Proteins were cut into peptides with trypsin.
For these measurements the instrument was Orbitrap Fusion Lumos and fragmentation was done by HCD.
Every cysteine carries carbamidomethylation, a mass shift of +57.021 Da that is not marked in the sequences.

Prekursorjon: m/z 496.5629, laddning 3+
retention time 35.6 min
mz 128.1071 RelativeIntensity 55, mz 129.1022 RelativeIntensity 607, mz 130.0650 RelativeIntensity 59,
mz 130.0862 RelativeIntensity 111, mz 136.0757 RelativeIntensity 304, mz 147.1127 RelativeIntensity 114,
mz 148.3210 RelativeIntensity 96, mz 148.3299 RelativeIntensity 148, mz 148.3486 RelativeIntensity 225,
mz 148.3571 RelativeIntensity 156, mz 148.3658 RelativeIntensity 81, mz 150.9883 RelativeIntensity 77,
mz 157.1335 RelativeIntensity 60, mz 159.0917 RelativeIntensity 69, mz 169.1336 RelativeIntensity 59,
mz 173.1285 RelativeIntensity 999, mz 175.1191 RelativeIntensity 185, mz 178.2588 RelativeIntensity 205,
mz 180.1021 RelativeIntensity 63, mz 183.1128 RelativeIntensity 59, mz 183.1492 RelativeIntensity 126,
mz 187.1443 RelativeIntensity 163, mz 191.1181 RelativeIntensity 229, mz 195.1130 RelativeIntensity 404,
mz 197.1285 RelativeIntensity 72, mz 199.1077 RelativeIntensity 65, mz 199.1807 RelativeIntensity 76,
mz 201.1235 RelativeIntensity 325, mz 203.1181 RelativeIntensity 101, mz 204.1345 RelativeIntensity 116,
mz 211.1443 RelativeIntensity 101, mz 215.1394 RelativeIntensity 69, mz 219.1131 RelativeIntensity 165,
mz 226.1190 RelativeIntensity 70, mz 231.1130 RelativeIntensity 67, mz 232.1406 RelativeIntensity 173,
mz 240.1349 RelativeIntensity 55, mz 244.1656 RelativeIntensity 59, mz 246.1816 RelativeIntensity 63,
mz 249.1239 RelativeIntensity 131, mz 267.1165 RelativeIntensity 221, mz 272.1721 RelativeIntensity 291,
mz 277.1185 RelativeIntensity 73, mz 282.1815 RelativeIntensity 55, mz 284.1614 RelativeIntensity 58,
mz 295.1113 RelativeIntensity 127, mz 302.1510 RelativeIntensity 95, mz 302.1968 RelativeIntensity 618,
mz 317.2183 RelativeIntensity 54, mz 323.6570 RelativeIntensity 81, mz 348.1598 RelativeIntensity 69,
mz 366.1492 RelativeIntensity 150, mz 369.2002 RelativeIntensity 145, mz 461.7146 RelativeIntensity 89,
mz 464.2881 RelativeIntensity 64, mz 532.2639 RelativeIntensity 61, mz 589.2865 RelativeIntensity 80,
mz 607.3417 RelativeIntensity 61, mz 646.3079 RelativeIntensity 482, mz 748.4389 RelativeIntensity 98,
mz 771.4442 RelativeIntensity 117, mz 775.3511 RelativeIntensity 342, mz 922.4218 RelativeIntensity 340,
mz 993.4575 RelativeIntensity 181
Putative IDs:
* SLM(ox)FAFEGGYHGR | almost certain, 99%
Modifications: oxidation on M3; Molecular formula: C67H94N18O19S; Calculated monoisotopic mass: 1486.6663 Da; Precursor mass error: +0.4 ppm; Explained intensity: 40%; Cleavages seen: 11 of 12; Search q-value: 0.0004; Precursor neutral mass: 1486.667 Da
Fragment annotation: 136.0757 imm(Y) | 173.1285 a2 | 175.1191 y1 | 183.1128 b2-H2O | 201.1235 b2 | 232.1406 y2 | 284.1614 b3-CH4SO | 323.6570 y6²⁺ | 348.1598 b3 | 366.1492 internal M(ox)FA | 369.2002 y3 | 461.7146 y8²⁺ | 532.2639 y4 | 589.2865 y5 | 646.3079 y6 | 775.3511 y7 | 922.4218 y8 | 993.4575 y9